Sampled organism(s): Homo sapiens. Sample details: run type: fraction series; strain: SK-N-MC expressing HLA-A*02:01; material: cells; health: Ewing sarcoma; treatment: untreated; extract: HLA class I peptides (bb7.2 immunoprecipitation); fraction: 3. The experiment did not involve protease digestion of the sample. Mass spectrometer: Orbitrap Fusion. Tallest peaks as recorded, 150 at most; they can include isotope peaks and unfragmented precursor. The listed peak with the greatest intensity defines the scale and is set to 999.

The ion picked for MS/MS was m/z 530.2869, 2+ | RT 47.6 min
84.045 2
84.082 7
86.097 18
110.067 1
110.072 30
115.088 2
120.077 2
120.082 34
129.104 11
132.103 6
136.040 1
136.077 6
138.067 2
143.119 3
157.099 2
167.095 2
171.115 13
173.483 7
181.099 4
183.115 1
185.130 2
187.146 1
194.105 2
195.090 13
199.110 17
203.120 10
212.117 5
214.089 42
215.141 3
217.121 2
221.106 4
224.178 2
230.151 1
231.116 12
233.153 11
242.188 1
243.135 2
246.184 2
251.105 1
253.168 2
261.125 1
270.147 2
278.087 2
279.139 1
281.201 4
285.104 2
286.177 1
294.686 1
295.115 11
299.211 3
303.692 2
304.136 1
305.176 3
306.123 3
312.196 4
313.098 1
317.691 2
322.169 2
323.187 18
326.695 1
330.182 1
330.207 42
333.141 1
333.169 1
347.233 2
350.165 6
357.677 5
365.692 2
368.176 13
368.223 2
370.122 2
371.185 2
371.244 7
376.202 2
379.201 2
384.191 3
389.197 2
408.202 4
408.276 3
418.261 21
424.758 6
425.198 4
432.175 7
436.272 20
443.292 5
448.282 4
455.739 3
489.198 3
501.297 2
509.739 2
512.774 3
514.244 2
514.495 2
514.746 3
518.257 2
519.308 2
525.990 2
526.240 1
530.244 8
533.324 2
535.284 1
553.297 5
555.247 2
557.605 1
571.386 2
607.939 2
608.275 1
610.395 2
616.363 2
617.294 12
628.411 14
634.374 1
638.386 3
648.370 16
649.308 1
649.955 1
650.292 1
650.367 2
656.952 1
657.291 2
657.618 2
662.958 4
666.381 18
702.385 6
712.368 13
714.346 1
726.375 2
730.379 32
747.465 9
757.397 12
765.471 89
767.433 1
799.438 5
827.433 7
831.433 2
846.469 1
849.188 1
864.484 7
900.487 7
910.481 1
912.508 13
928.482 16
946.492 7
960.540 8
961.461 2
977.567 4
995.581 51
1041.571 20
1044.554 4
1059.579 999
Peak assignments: 132.103 y1+ | 233.153 y2+ | 330.207 y3+ | 443.292 y4+ | 571.386 y5+ | 628.411 y6+ | 765.471 y7+ | 912.508 y8+ | 295.115 b2+ | 432.175 b3+ | 489.198 b4+ | 617.294 b5+ | 730.379 b6+ | 365.692 b6++ | 827.433 b7+ | 928.482 b8+ | 215.141 y2-H2O+ | 312.196 y3-H2O+ | 610.395 y6-H2O+ | 747.465 y7-H2O+ | 231.116 b2-CH4SO+ | 368.176 b3-CH4SO+ | 425.198 b4-CH4SO+ | 553.297 b5-CH4SO+ | 666.381 b6-CH4SO+ | 712.368 b6-H2O+ | 864.484 b8-CH4SO+ | 455.739 b8-H2O++ | 702.385 a6+ | 799.438 a7+ | 900.487 a8+ | 1059.579 prec+ | 299.211 GKI internal | 323.187 HGK internal | 436.272 HGKI internal | 84.082 Imm-K-NH3 | 86.097 Imm-L/I | 110.072 Imm-H | 120.082 Imm-F
Assignment: FM(+15.99)HGKIPTL
Chance of being right: 99%
Intensity explained: 76%; Backbone bonds with an ion: 8 of 8; Protein: Pre-mRNA-processing-splicing factor 8 (PRPF8, Q6P2Q9); Residues: 1561-1569; Order not shown by the fragments: none